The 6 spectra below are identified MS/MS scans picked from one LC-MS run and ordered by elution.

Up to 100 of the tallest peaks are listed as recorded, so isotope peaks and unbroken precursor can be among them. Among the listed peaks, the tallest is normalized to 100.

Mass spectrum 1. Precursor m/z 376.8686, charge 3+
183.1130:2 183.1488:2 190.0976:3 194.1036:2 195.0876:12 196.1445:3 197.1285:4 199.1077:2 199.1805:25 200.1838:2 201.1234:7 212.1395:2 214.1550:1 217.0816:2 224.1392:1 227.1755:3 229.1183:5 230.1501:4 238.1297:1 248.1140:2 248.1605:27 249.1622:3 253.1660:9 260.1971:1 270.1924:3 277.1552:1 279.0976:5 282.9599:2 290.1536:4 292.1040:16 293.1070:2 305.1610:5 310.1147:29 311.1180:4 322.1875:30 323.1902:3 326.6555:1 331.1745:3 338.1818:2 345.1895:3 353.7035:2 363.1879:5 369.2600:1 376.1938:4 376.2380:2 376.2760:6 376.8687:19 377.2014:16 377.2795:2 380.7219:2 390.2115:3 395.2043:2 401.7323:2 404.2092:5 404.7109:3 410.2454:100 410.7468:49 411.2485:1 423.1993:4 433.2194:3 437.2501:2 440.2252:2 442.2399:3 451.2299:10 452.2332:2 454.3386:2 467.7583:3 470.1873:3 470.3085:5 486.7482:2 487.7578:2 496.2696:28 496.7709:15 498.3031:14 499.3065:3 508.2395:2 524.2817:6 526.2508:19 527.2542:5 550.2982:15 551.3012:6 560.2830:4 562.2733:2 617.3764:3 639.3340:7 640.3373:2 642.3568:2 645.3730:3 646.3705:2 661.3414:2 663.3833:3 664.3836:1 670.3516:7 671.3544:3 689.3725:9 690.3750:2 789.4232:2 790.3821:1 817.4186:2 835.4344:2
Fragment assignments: 195.0876: b2; 201.1234: internal-DL-CO; 229.1183: internal-DL; 270.1924: internal-LR; 290.1536: b5(2+); 292.1040: b3-H2O; 293.1070: b3-H2O iso1; 305.1610: y2-NH3; 310.1147: b3; 311.1180: b3 iso1; 322.1875: y2; 323.1902: y2 iso1; 331.1745: b6-NH3(2+); 345.1895: y5-NH3(2+); 353.7035: y5(2+); 369.2600: internal-LRV; 376.8687: precursor(3+); 377.2014: precursor(3+) iso1; 395.2043: b7-H2O(2+); 401.7323: y6-NH3(2+); 404.2092: b7(2+); 404.7109: b7(2+) iso1; 410.2454: y6(2+); 410.7468: y6(2+) iso1; 411.2485: y6(2+) iso2; 423.1993: b4; 433.2194: y3-H2O; 442.2399: internal-GDLR; 451.2299: y3; 452.2332: y3 iso1; 467.7583: y7(2+); 487.7578: y8-NH3(2+); 496.2696: y8(2+); 496.7709: y8(2+) iso1; 498.3031: internal-LRVE; 499.3065: internal-LRVE iso1; 550.2982: y4; 551.3012: y4 iso1; 562.2733: b5-NH3; 661.3414: b6-NH3; 689.3725: y5-NH3; 690.3750: y5-NH3 iso1; 790.3821: b7-NH3
Top hit: HGDLRVEFR
Confidence in the match: very strong
Formula: C49H77N17O14 | Explained intensity: 67% | Bond coverage: 7 of 8

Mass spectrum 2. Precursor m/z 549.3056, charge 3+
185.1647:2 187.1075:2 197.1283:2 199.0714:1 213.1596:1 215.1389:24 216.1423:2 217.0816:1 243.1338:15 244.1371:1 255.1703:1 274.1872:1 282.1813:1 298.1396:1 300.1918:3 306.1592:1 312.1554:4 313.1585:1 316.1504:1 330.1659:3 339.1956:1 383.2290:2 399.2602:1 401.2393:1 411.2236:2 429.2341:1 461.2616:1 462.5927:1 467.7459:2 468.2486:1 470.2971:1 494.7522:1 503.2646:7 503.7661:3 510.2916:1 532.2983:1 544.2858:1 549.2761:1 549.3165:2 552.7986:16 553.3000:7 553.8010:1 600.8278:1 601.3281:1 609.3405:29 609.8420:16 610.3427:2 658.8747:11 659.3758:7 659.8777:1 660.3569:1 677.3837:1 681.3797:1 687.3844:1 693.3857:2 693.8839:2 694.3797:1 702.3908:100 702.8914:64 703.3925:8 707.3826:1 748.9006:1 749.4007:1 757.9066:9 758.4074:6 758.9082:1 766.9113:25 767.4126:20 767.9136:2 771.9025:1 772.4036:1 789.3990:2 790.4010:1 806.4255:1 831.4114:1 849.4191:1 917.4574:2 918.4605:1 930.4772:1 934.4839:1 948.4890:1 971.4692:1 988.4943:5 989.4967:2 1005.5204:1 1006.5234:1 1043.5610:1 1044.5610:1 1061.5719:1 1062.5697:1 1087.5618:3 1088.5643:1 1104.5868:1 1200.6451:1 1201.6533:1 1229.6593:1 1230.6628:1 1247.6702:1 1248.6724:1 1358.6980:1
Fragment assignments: 185.1647: internal-VI-CO; 187.1075: internal-SV; 199.0714: internal-ES-H2O; 213.1596: internal-VI; 215.1389: a2; 216.1423: a2 iso1; 217.0816: internal-ES; 243.1338: b2; 244.1371: b2 iso1; 282.1813: internal-SVI-H2O; 298.1396: internal-ESV-H2O; 300.1918: internal-SVI; 312.1554: b3-H2O; 313.1585: b3-H2O iso1; 316.1504: internal-ESV; 330.1659: b3; 339.1956: y5(2+); 399.2602: internal-SVIV; 401.2393: a4; 411.2236: b4-H2O; 429.2341: b4; 461.2616: y3-NH3; 467.7459: y7(2+); 468.2486: y7(2+) iso1; 494.7522: y8-NH3(2+); 503.2646: y8(2+); 503.7661: y8(2+) iso1; 532.2983: y4-NH3; 544.2858: y9-NH3(2+); 552.7986: y9(2+); 553.3000: y9(2+) iso1; 553.8010: y9(2+) iso2; 600.8278: y10-NH3(2+); 601.3281: y10-NH3(2+) iso1; 609.3405: y10(2+); 609.8420: y10(2+) iso1; 610.3427: y10(2+) iso2; 658.8747: y11(2+); 659.3758: y11(2+) iso1; 659.8777: y11(2+) iso2; 660.3569: y5-NH3; 677.3837: y5; 693.3857: y12-H2O(2+); 693.8839: y12-H2O(2+) iso1; 694.3797: y12-H2O(2+) iso2; 702.3908: y12(2+); 702.8914: y12(2+) iso1; 703.3925: y12(2+) iso2; 757.9066: y13-H2O(2+); 758.4074: y13-H2O(2+) iso1; 758.9082: y13-H2O(2+) iso2; 766.9113: y13(2+); 767.4126: y13(2+) iso1; 767.9136: y13(2+) iso2; 789.3990: y6-NH3; 790.4010: y6-NH3 iso1; 806.4255: y6; 917.4574: y7-NH3; 918.4605: y7-NH3 iso1; 934.4839: y7; 988.4943: y8-NH3; 989.4967: y8-NH3 iso1; 1005.5204: y8; 1006.5234: y8 iso1; 1087.5618: y9-NH3; 1088.5643: y9-NH3 iso1; 1104.5868: y9; 1200.6451: y10-NH3; 1201.6533: y10-NH3 iso1
Top hit: LESVIVAQEQAFRR
Confidence in the match: very strong
Formula: C72H120N22O22 | Explained intensity: 95% | Bond coverage: 9 of 13

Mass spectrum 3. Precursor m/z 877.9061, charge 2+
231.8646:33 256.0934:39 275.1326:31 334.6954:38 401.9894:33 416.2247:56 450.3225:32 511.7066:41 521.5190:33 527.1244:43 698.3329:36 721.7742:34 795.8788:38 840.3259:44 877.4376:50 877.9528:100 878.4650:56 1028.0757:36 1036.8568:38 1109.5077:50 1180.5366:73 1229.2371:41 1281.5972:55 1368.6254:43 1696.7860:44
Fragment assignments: 256.0934: b3-H2O; 416.2247: y4; 1109.5077: y11; 1180.5366: y12; 1281.5972: y13; 1368.6254: y14
Top hit: DTGLSTASSVAMSMPGSR
Confidence in the match: strong
Formula: C69H119N21O28S2 | Explained intensity: 28% | Bond coverage: 5 of 17

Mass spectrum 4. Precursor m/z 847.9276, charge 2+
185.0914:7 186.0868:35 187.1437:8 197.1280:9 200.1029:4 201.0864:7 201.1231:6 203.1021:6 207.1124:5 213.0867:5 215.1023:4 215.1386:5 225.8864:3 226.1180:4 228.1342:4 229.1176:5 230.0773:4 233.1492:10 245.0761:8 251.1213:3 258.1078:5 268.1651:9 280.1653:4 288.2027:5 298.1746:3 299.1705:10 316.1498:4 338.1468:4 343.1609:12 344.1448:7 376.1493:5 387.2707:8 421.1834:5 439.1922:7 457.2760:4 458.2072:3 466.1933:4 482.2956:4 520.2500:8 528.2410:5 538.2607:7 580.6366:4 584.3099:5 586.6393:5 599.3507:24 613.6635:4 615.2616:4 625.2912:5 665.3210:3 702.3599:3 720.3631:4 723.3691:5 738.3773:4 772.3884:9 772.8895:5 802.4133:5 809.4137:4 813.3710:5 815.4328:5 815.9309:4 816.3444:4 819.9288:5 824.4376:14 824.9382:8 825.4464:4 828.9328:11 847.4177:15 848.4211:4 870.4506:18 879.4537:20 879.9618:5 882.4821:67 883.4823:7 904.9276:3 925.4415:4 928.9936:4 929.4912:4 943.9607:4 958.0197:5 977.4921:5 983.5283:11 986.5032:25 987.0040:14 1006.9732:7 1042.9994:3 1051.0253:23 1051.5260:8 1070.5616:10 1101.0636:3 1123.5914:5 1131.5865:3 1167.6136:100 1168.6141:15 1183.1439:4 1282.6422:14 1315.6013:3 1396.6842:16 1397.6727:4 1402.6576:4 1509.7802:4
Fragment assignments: 185.0914: internal-PS; 186.0868: b2; 213.0867: internal-DP; 215.1023: internal-DV; 228.1342: internal-IN; 230.0773: internal-ND; 288.2027: y2; 299.1705: b3; 343.1609: internal-IND; 387.2707: y3; 528.2410: b5; 584.3099: y10(2+); 599.3507: y5; 625.2912: b6; 813.3710: b8; 882.4821: y7; 883.4823: y7 iso1; 983.5283: y8; 1070.5616: y9; 1167.6136: y10; 1168.6141: y10 iso1; 1282.6422: y11; 1396.6842: y12; 1509.7802: y13
Top hit: GQINDPSTPWPDVIR
Confidence in the match: very strong
Formula: C75H115N21O24 | Explained intensity: 44% | Bond coverage: 10 of 14

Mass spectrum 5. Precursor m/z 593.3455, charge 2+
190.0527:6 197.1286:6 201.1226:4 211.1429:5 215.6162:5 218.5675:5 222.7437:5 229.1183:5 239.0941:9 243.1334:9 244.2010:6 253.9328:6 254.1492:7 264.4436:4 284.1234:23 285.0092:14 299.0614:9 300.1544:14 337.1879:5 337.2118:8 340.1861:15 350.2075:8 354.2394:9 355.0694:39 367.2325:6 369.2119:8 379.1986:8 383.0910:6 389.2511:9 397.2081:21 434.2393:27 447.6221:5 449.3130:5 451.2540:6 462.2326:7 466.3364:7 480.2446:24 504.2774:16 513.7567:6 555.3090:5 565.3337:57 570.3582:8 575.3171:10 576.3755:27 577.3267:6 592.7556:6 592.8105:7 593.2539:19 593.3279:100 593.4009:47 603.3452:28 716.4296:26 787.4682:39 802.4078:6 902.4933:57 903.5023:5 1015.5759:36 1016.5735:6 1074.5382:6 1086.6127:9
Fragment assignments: 201.1226: internal-LD-CO; 229.1183: internal-LD; 300.1544: internal-ALD; 350.2075: y6-NH3(2+); 389.2511: y3; 504.2774: y4; 565.3337: b6-H2O; 603.3452: y5; 716.4296: y6; 787.4682: y7; 902.4933: y8; 903.5023: y8 iso1; 1015.5759: y9; 1016.5735: y9 iso1; 1086.6127: y10
Top hit: VALDALVDTLR
Confidence in the match: very strong
Formula: C52H92N14O17 | Explained intensity: 36% | Bond coverage: 8 of 10

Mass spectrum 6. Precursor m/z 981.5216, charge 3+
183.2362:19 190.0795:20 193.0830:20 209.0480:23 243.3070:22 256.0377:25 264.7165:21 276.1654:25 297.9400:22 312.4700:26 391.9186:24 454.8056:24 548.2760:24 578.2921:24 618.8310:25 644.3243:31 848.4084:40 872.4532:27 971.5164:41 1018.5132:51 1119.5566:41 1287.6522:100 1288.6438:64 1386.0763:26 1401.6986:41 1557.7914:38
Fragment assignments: 276.1654: y2; 644.3243: y12(2+); 848.4084: y7; 872.4532: b8; 971.5164: b9; 1018.5132: y9; 1119.5566: y10; 1287.6522: y12; 1401.6986: y13; 1557.7914: y15
Top hit: AFAKPIDEVLSTLGVNPATGLTDEQVTR
Confidence in the match: strong
Formula: C129H212N34O44 | Explained intensity: 52% | Bond coverage: 9 of 27

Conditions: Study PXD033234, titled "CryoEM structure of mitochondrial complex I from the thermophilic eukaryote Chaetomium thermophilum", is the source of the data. The biological source of the sample is Thermochaetoides thermophila. Mitochondrial complex I was purified from the thermophilic fungus Chaetomium thermophilum for a cryo-EM structure study. A single proteomic run checks the protein composition of the purified complex. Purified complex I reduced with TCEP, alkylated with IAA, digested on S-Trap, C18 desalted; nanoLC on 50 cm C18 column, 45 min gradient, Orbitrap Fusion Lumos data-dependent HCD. Sample details: material: purified mitochondrial complex I. Proteolysis was carried out with trypsin. Instrument used: Orbitrap Fusion Lumos. Fragmentation used: HCD.